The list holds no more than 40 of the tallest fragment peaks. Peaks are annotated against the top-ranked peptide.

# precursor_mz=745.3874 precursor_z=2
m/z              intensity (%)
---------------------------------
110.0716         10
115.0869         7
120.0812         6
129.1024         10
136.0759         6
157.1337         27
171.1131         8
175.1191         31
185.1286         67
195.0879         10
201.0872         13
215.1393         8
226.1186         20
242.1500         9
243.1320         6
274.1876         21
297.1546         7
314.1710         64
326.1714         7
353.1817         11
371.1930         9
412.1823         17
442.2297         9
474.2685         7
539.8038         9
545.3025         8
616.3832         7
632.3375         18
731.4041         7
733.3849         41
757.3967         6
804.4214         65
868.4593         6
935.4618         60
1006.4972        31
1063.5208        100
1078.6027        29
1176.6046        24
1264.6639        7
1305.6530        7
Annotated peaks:
| m/z | ion |
|---|---|
| 1063.5208 | y(11)+ |
| 185.1286 | b(2)+ |
| 804.4214 | y(8)+ |
| 314.1710 | b(3)+ |
| 935.4618 | y(9)+ |
| 733.3849 | y(7)+ |
| 1006.4972 | y(10)+ |
| 175.1191 | y(1)+ |
| 157.1337 | a(2)+ |
| 1176.6046 | y(12)+ |
| 274.1876 | y(2)+ |
| 632.3375 | y(6)+ |
| 201.0872 | internal AE |
| 242.1500 | internal LGA |
| 371.1930 | internal AELG |
| 545.3025 | y(5)+ |
| 215.1393 | internal EL-CO |
| 171.1131 | internal LG |
| 1305.6530 | y(13)+ |
| 474.2685 | y(4)+ |
| 243.1320 | internal EL |
| 757.3967 | b(8)+ |
Possible identities:
* LAELGAMATSAAEVR (confidence 99%)
Share of listed intensity explained: 77%
Bond coverage: 12 of 14
Protein: Dihydroorotase (pyrC, Q0RF78)
Residues: 135-149
Species: Frankia alni

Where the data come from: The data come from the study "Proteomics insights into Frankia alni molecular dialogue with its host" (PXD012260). organism=Frankia alni ACN14a. Proteins briefly run into SDS-PAGE, excised as a single band, trypsin-digested; peptides analysed by nanoLC-MS/MS on a Q Exactive HF. Experimental condition: strain: ACN14a. The peptides come from proteins digested with trypsin.